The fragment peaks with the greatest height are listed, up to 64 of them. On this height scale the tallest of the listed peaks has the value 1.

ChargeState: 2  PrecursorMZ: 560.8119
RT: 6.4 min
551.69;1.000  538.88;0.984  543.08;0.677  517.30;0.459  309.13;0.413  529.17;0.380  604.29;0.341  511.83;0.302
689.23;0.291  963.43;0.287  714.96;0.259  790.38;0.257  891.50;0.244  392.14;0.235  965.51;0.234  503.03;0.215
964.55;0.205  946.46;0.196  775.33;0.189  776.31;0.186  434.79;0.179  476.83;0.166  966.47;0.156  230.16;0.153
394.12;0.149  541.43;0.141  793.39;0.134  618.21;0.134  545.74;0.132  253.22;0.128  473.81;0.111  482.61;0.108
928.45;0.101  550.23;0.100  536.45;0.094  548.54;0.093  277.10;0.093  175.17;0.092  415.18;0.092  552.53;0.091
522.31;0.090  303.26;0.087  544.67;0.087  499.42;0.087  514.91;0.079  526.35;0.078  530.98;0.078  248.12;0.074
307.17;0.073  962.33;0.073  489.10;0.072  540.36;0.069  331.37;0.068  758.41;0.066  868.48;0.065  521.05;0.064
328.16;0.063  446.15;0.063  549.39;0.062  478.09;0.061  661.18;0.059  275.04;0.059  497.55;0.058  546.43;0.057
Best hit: (+229.16)-TGETASK(+42.01)R, probability 0.99
PTMs: a TMT 6/10/11-plex tag on the N-terminus and acetylation on K7 | Molecular formula: C43[13C]4H82N13[15N]O17 | Theoretical neutral mass: 1119.6087 Da | Error: +0.5 ppm | Explained intensity: 29% | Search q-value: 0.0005 | Source protein: AN1-type zinc finger protein 1 (ZFAND1, Q8TCF1) | Residues: 123-130 | Residues whose order the peaks leave open: G2-E3, S6-K7
Peaks accounted for: 175.17 is y(1); 303.26 is a(1); 328.16 is y(2)-NH3; 331.37 is b(1); 415.18 is y(3)-NH3; 489.10 is a(3); 517.30 is b(3); 551.69 is prec-H2O++; 604.29 is y(5); 618.21 is b(4); 689.23 is b(5); 758.41 is b(6)-H2O; 790.38 is y(7); 928.45 is b(7)-H2O; 946.46 is b(7)

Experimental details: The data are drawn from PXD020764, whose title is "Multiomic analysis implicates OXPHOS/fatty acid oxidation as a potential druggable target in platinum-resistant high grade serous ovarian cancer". Sampled organism(s): Homo sapiens. Paired high grade serous ovarian cancer cell lines taken from three patients before and after acquiring platinum resistance were treated with carboplatin (8 and 24 hours) or vehicle, in biological triplicate, and profiled by multiomics to find pathways linked to resistance. These runs are the acetylome of the cell lines, multiplexed as six TMT-10plex groups, each with a pooled bridge channel. Recorded for this sample: material: cells; health: high grade serous ovarian cancer; extract: acetyl-lysine peptide enrichment (acetylome); multiplexed conditions: cell line pairs (platinum-sensitive and resistant), carboplatin 8 h, 24 h or vehicle, plus bridge channel. The protease here was trypsin. Spectra were recorded on Orbitrap Fusion using CID fragmentation. Fragments were measured at unit resolution, so match them within 0.5 m/z.